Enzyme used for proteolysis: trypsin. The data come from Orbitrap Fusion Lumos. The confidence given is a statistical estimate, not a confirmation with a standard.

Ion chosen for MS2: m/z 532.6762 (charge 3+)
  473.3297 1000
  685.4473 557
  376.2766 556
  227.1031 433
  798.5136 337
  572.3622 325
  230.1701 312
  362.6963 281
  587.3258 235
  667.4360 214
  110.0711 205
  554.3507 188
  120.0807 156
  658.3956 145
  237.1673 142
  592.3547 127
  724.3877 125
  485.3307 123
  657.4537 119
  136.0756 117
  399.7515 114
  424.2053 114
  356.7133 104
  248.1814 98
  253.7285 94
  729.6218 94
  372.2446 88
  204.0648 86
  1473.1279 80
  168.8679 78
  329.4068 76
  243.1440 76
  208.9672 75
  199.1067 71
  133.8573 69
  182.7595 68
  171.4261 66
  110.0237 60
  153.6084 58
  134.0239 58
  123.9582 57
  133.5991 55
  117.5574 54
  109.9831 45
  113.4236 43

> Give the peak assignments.
376.28: y1 +K(tmt), 473.33: y2 +P, 237.17: y2^2, 399.75: y5^2 +PEV, 372.24: b2 +(tmt)-AA, 485.33: b3 +I, 572.36: b4 +S, 685.45: b5 +L, 554.35: b4-H2O, 667.44: b5-H2O, 657.45: a5, 798.51: precursor^2, 199.11: PE-CO internal, 227.10: PE internal, 230.17: cleaved tag

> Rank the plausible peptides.
1) (tmt)-AAISLIPEVPK(tmt)	firm, 99%

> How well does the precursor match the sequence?
m/z (calc) = 532.6761; error = +0.2 ppm.

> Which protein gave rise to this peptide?
VPS35 endosomal protein-sorting factor-like (VPS35L, A0ABI7ZDQ0), residues 742 to 752.

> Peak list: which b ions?
b2, b3, b4 and b5.